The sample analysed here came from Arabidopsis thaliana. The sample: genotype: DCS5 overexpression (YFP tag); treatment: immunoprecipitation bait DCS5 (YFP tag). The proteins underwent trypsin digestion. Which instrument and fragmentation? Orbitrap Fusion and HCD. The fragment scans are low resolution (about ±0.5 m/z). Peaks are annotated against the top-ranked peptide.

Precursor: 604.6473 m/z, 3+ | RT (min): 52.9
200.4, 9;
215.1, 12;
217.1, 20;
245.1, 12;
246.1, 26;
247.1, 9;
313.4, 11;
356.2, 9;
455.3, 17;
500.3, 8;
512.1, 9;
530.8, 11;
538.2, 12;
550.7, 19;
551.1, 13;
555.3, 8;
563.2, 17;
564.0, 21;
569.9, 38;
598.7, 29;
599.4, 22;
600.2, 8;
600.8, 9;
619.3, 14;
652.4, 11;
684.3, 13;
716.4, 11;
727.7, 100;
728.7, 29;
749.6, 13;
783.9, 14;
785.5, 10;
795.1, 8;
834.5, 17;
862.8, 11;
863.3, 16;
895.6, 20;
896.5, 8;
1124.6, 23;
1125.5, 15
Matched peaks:
  538.2 y4+
  895.6 y7+ +EDL
  512.1 y8++ +K
  1124.6 y9+ +T
  563.2 y9++
  619.3 y10++ +I
  684.3 y11++ +E
  727.7 y12++ +S
  834.5 y14++ +TL
  863.3 y15++ +G
  569.9 y15-H2O+++
  246.1 y2+ or b3+
  783.9 b14++ or y13++
  598.7 p-H2O+++
  896.5 y7+ M+1
  1125.5 y9+ M+1
Peptide call: SGTLSEITKEDLYEVK
Reliability: 99%
Modified residues: none | Formula: C79H130N18O30 | Bond coverage: 9 of 15 | Measured neutral mass: 1810.920 Da | Peptide ends: one end was not made by the enzyme | Order not fixed by the main ion series: T3-L4, E10-L12, Y13-K16